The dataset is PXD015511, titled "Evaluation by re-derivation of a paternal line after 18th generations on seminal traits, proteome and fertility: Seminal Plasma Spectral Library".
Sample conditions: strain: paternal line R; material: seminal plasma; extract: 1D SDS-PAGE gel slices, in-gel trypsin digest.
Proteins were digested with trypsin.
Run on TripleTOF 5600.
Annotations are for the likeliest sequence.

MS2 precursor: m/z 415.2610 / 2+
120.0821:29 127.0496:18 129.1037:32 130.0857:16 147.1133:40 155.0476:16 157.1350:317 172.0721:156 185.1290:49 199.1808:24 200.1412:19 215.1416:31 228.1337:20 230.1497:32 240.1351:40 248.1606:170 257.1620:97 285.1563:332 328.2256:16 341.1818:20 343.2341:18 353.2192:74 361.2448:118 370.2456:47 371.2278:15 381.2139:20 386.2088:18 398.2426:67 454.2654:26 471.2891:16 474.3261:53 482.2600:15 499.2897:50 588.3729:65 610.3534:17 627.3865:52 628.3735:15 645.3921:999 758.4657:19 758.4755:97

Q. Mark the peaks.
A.
- 645.39: y6
- 285.16: internal LGN
- 157.14: a2
- 248.16: y2
- 172.07: internal GN
- 361.24: y3
- 758.48: y7
- 398.24: internal LGNL
- 588.37: y5
- 474.33: y4
- 627.39: y6-H2O
- 185.13: b2
- 147.11: y1
- 129.10: y1-H2O
- 230.15: y2-H2O
- 228.13: internal NL
- 200.14: internal NL-CO
- 343.23: y3-H2O
- 130.09: y1-NH3
- 328.23: internal LLT
- 371.23: y7-NH3(2+)
- 628.37: y6-NH3

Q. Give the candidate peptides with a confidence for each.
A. ALGNLLTK
How sure: high, 99%

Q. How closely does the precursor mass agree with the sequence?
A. theoretical_mz=415.2607; error=+0.7 ppm.